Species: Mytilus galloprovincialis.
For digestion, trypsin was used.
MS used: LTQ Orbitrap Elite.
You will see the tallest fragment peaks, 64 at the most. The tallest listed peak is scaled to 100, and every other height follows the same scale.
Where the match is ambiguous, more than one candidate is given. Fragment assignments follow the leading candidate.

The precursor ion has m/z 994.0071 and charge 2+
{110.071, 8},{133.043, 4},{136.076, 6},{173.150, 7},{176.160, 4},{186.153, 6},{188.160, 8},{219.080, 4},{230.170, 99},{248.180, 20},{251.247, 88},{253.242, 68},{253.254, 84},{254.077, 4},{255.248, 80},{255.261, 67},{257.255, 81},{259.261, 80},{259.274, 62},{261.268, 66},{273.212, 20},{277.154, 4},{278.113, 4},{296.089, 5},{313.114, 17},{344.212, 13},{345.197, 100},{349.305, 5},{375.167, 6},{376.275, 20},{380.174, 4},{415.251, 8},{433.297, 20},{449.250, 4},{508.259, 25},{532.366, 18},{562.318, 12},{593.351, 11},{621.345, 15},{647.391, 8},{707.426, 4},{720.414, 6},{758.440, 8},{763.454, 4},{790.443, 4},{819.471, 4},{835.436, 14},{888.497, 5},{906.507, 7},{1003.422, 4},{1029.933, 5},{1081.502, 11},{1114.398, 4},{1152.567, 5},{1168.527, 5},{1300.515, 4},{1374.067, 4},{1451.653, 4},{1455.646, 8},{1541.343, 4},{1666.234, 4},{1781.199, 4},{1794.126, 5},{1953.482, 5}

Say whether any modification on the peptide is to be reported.
Yes, as follows: a TMT 6/10/11-plex tag on the N-terminus, deamidation on N1 and a TMT 6/10/11-plex tag on K14.

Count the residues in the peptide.
Peptide length = 14 residues.

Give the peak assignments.
y1 +K[+229.1629]	376.275
y2 +G	433.297
y3 +V	532.366
y4 +D	647.391
y6 +TA	819.471
y7 +S	906.507
y9 +MD	1152.567
b1 +[+229.1629]-N[+0.9840]	345.197
b2 +Y	508.259
b3 +L	621.345
b4 +V	720.414
b5 +D	835.436
b7 +MD	1081.502
b8 +S	1168.527
b11 +TAD	1455.646
y7-H2O	888.497
a3	593.351
immonium Y	136.076
tag ion	230.170

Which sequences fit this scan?
[+229.1629]-N[+0.9840]YLVDMDSTADVGK[+229.1629], probability 98%